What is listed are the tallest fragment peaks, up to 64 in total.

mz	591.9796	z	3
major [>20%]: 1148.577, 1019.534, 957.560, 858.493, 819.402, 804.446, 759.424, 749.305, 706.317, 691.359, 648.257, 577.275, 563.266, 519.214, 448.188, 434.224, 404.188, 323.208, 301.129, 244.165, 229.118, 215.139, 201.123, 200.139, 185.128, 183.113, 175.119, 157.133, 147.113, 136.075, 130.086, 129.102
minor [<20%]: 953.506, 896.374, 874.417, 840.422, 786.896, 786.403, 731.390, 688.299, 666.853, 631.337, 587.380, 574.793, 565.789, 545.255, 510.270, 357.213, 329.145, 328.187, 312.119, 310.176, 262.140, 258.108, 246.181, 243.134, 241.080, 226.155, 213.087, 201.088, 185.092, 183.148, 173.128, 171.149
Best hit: ALQEALESQLKETADK
P(correct): 99%
Modified residues: none
Monoisotopic mass: 1772.9156 Da
Precursor error: +0.8 ppm
Bonds covered: 11 of 15
Source protein: Leucine zipper protein 2 (LUZP2, A0AC11CNN8)
Residues: 89-104
Peak labels:
y(1)-H2O 129.102
y(1)-NH3 130.086
y(1) 147.113
a(2) 157.133
b(2) 185.128
y(2) 262.140
QEA internal 329.145
y(4) 434.224
y(9)++ 510.270
y(5)-H2O 545.255
y(5) 563.266
y(10)-H2O++ 565.789
y(10)++ 574.793
y(11)++ 631.337
y(12)++ 666.853
y(6) 691.359
y(14)-H2O++ 786.403
y(14)-NH3++ 786.896
y(7) 804.446
y(9) 1019.534
y(10) 1148.577

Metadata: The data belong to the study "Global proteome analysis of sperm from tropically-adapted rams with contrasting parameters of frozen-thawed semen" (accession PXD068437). The origin of the sample is Ovis aries. Conditions of this sample: strain: hair sheep. The proteins underwent trypsin digestion. Mass spectrometer: Q Exactive Plus.